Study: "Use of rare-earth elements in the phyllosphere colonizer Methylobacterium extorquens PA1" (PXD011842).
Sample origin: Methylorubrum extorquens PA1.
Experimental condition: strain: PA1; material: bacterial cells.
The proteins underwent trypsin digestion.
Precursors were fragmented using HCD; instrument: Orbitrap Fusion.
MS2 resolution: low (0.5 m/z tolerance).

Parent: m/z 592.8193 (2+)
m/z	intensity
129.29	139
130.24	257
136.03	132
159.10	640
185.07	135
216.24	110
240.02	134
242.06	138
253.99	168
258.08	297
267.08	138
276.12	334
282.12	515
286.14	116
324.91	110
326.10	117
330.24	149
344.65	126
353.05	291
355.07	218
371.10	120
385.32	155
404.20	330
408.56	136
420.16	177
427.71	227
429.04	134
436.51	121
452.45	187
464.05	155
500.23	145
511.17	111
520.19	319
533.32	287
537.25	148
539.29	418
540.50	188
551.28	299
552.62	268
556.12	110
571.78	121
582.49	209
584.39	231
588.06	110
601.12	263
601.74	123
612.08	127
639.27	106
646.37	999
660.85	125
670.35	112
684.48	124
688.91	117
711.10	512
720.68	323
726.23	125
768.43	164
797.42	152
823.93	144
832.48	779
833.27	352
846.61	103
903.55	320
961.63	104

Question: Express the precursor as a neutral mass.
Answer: 1183.624 Da = 2 × (m/z − 1.00728).

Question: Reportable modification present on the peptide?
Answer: Yes, the following: cyclisation to pyroglutamate on the N-terminus.

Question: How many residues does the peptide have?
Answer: Its length is 10 residues.

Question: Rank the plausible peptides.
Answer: (pyro)-QAVAWLEKEK
Confidence in the match: 0.99
Other possibilities: nothing close

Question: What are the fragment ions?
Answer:
immonium W	159.10
y2	276.12
b3	282.12
b4	353.05
y3	404.20
y7++	452.45
y4	533.32
y9++	537.25
b5	539.29
y5	646.37
y6	832.48
y7	903.55